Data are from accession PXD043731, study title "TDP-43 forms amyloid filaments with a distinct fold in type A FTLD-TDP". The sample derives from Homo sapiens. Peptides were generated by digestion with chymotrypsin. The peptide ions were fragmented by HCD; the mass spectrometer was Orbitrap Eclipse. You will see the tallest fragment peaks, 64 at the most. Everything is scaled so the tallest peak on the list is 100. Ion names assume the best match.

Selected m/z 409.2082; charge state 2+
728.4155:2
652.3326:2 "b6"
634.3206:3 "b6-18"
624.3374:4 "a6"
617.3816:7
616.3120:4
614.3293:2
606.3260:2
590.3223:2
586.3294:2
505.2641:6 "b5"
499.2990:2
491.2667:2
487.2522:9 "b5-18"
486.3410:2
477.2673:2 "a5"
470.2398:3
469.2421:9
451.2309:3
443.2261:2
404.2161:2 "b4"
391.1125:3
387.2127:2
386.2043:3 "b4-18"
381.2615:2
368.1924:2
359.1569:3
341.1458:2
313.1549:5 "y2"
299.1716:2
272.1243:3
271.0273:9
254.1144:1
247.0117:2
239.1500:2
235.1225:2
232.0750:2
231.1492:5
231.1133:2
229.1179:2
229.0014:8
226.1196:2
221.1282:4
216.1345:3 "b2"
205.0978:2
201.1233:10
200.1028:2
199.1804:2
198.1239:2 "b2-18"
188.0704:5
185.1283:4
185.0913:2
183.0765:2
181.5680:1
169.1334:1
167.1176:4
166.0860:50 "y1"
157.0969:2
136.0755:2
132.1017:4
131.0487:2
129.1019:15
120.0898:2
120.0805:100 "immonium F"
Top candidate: KSSTTFF [98%]
Modified residues: none; Molecular formula: C38H56N8O12; Mass error: +0.1 ppm; Cleavages seen: 4 of 6; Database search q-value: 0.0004; From protein: Deubiquitinating protein VCPIP1 (VCPIP1, Q96JH7); Location: 792-798; Protein's organism: Homo sapiens; Observed mass: 816.402 Da; Stretches of unproven order: K1-S2, S3-T4